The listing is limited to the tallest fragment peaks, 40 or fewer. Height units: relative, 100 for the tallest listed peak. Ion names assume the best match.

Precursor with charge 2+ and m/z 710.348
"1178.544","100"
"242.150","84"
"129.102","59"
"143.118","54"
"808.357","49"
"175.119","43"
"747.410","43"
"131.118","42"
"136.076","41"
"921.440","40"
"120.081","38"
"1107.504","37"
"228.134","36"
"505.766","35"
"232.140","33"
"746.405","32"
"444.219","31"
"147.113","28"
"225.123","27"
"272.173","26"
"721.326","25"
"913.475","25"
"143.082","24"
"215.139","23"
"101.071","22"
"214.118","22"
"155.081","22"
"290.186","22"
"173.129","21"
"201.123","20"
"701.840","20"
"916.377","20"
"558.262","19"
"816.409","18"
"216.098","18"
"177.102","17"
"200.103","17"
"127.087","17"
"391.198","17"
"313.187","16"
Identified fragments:
| m/z | ion |
|---|---|
| 175.119 | y1 |
| 232.140 | y2 |
| 444.219 | y4 |
| 558.262 | y5 |
| 721.326 | y6 |
| 808.357 | y7 |
| 921.440 | y8 |
| 1107.504 | y10 |
| 1178.544 | y11 |
| 242.150 | b2 |
| 313.187 | b3 |
| 225.123 | b2-NH3 |
| 173.129 | int. LS-CO |
| 200.103 | int. QA |
| 201.123 | int. LS |
| 101.071 | immonium Q |
| 136.076 | immonium Y |
Hits:
1) LQAGELSYNPDGR: firm, 99%
Modifications: none | Calculated monoisotopic mass: 1418.6790 Da | Explained intensity: 49% | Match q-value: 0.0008 | Measured neutral mass: 1418.681 Da | Peptide ends: one end was not made by the enzyme | Residues the ladder does not order: L1-Q2, G4-E5, P10-D11

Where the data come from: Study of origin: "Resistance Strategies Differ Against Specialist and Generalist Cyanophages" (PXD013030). Sample conditions: organism: Synechococcus; treatment: cyanophage infection. The digestion used trypsin. Spectra were recorded on Q Exactive using HCD fragmentation.